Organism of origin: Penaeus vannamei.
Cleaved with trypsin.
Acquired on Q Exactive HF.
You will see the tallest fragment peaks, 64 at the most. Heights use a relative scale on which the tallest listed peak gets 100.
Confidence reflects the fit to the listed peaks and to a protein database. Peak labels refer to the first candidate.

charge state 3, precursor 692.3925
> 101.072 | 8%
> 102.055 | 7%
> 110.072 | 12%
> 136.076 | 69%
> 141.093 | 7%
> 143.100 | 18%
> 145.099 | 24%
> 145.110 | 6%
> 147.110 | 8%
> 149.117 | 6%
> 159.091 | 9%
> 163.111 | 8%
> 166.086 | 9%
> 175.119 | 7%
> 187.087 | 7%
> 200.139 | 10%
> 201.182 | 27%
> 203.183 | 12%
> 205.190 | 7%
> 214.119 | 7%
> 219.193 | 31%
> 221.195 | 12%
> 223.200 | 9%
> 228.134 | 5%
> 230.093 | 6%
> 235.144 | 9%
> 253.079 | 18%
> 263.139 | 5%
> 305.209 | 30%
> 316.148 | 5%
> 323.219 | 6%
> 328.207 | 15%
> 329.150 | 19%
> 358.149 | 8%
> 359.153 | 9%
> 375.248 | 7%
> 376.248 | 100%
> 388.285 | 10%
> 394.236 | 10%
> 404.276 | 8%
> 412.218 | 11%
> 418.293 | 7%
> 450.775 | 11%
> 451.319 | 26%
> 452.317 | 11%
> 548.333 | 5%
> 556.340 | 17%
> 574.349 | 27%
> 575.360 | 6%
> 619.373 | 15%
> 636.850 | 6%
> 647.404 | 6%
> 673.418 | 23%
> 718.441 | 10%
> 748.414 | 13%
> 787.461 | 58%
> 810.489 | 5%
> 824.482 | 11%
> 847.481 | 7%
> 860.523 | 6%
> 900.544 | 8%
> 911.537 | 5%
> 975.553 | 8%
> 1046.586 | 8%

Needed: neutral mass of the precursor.
Taking the proton mass 1.00728 off the m/z and then multiplying by 3 gives 2074.156 Da.

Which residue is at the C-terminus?
F (phenylalanine).

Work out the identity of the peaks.
166.086  y1 +F
329.150  y2 +Y
860.523  y4 +K(itraq8)V
975.553  y5 +D
1046.586  y6 +A
376.248  b1 +(itraq8)-A
574.349  b3 +PT
673.418  b4 +V
787.461  b5 +N
900.544  b6 +I
824.482  b10(2+)
556.340  b3-H2O
200.139  int NI-CO
214.119  int VN
228.134  int NI
235.144  int VY-CO
263.139  int VY
412.218  int PTVN
548.333  int DK(itraq8)
619.373  int ADK(itraq8)
647.404  int DK(itraq8)V
718.441  int ADK(itraq8)V
748.414  int EADK(itraq8)
102.055  immonium E
136.076  immonium Y

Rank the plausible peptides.
* (itraq8)-APTVNIEADK(itraq8)VYF	very high, 99%

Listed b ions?
b1, b3, b4, b5, b6 and b10.

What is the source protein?
p23 (G8EEE0), residues 31 to 43.